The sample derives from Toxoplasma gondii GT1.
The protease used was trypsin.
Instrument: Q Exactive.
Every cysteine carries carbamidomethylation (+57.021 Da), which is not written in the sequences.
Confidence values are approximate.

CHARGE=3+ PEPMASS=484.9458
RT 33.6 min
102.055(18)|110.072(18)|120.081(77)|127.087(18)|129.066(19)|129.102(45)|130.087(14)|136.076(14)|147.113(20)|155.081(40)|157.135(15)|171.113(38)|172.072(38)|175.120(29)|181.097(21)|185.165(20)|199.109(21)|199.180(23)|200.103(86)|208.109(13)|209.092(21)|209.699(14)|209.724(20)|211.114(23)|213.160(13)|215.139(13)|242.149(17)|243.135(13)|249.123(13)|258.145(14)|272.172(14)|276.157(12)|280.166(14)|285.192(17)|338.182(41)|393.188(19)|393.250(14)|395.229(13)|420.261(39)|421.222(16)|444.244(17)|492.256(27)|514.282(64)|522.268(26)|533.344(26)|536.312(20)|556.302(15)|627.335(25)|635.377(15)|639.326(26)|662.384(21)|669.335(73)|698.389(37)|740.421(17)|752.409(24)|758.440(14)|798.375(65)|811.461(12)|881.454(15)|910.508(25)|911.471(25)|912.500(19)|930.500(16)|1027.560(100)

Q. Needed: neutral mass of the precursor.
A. 1451.816 Da, found by subtracting 1.00728 from the m/z and multiplying the difference by 3.

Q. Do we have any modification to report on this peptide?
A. No.

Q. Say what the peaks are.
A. immonium E (102.06), immonium H (110.07), immonium F (120.08), y1-H2O (129.10), y1-NH3 (130.09), y1 (147.11), b2 (171.11), GAA internal (200.10), b3 (242.15), y2-H2O (258.15), y2 (276.16), PSAH internal (393.19), PSAHV internal (492.26), y9++ (514.28), y4 (536.31), y5 (635.38), PSAHVF internal (639.33), y8-H2O (912.50), y8 (930.50), y9 (1027.56)

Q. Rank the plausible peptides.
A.
  IGAALPSAHVFIEK - almost certain, 99%

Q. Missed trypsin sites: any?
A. None.

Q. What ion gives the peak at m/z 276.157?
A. Identity of m/z 276.157: y2 - the last 2 residues (EK), charge 1+.

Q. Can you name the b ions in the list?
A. b2 and b3.